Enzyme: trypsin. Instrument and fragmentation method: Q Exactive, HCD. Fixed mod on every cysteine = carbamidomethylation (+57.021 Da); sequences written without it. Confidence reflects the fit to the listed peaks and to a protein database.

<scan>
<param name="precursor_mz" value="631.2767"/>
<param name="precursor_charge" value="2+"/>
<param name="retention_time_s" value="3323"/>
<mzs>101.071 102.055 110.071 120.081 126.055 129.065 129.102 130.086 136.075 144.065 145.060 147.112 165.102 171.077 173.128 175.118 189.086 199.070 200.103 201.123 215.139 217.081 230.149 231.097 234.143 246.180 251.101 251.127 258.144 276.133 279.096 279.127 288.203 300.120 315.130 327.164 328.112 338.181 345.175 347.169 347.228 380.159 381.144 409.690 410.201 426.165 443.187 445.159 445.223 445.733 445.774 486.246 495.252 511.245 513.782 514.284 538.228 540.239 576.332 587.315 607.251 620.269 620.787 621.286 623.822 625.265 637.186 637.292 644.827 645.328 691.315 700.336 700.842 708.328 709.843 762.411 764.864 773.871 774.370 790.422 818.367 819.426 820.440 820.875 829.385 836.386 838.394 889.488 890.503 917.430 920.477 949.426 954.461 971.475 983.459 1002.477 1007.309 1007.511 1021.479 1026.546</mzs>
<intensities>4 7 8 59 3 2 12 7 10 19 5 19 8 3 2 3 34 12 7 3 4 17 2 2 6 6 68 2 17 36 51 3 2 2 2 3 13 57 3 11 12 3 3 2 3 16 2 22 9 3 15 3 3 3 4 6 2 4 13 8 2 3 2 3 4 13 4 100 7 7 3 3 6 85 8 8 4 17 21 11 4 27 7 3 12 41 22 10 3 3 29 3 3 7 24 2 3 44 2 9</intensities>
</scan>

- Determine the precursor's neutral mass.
  1260.539 Da [(m/z − 1.00728) × 2].

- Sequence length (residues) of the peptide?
  10 amino acid residues.

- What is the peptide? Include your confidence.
  DYFQAPSDYR
Probability: 0.99

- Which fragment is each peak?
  {"y1": 175.118, "y2": 338.181, "y4": 540.239, "y5": 637.292, "y6": 708.328, "y7": 836.386, "y8": 983.459, "b2": 279.096, "b3": 426.165, "b5": 625.265, "y5-NH3": 620.269, "y7-H2O++": 409.690, "b5-H2O": 607.251, "a2": 251.101, "QA internal": 200.103, "FQ internal": 276.133, "PSD internal": 300.120, "FQA internal": 347.169, "Q immonium": 101.071, "F immonium": 120.081, "Y immonium": 136.075}

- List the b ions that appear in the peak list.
  b2, b3 and b5.

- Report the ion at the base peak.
  The peak at m/z 637.292 is the ion y5, which here means the last 5 residues (PSDYR), charge 1+.

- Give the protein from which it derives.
  Galectin-3-binding protein (LGALS3BP, Q08380), residues 445 to 454.

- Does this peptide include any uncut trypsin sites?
  None were missed.